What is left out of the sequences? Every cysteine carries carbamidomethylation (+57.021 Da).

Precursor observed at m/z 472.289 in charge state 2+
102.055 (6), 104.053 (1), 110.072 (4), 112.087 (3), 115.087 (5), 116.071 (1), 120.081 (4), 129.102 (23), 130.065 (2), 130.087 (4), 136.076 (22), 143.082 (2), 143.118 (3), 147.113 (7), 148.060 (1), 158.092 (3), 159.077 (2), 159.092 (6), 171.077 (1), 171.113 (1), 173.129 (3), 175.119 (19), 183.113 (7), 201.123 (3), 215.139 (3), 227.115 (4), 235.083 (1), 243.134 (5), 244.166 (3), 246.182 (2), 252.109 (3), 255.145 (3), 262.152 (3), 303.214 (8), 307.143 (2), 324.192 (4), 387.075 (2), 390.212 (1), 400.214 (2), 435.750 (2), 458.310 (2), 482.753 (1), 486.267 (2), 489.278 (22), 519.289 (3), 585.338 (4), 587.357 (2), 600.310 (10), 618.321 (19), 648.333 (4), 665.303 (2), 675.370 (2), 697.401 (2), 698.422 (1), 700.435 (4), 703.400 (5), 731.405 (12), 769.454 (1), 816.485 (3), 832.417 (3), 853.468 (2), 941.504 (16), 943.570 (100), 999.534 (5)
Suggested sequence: SRLEVIAR
Confidence in the match: highly likely, 90%
Chemical formula: C40H74N14O12 | Theoretical neutral mass: 942.5611 Da | Explained intensity: 37% | Backbone bonds with an ion: 6 of 7 | Species: Trypanosoma brucei | Order taken from the database: S1-R2
Fragment annotation: imm(E) 102.055; imm(R-NH3) 112.087; y1-NH3 158.092; y1 175.119; b2-NH3 227.115; y4 458.310; b4 486.267; b5 585.338; y5 587.357; b6 698.422; y6 700.435; b7 769.454; precursor 943.570

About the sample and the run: The sample is from Trypanosoma brucei. Recorded for this sample: material: cells; time: bloodstream form. The sample was digested using trypsin. Mass spectrometer used: Q Exactive. Peaks come from MaxQuant's processed lists, in which most multiply charged fragments are given as 1+.